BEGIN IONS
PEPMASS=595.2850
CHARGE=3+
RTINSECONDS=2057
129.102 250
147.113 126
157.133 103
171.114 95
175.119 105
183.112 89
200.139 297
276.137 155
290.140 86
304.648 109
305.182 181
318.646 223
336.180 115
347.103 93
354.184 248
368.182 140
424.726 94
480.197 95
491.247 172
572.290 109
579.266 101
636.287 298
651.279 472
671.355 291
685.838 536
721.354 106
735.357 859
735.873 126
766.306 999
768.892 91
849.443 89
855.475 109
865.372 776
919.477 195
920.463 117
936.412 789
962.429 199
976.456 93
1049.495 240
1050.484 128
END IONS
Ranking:
1. M[Oxidation]KGM[Oxidation]VGVLAVDC[Carbamidomethyl]GESAK [high]
Modifications: oxidation on M1, oxidation on M4 and carbamidomethylation on C12
Elemental formula: C72H126N20O26S3
Mass error: +1.0 ppm
Share of listed intensity explained: 76%
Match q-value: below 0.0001
Source protein: Thioredoxin, putative (TGME49_209950, A0A125YN61)
Taxon: Toxoplasma gondii
Measured neutral mass: 1782.833 Da
Interpreted peaks: y1-18 (129.102), y1 (147.113), internal AV (171.114), y2-18 (200.139), b2 (276.137), b5^2+ (290.140), y3 (305.182), b6^2+ (318.646), internal C[Carbamidomethyl]GE (347.103), b7^2+ (368.182), b8^2+ (424.726), b4 (480.197), y5 (491.247), b6-64 (572.290), b5 (579.266), b6 (636.287), y6 (651.279), b7-64 (671.355), b7 (735.357), y7 (766.306), b9-64 (855.475), y8 (865.372), b9 (919.477), y9 (936.412), y10 (1049.495)

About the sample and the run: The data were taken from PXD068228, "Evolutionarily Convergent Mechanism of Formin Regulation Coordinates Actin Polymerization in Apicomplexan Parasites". Origin (species): Toxoplasma gondii ME49. Conditions of this sample: strain: ME49; extract: in-gel tryptic digest. Proteins were digested with trypsin. The measurements were made on Orbitrap Eclipse.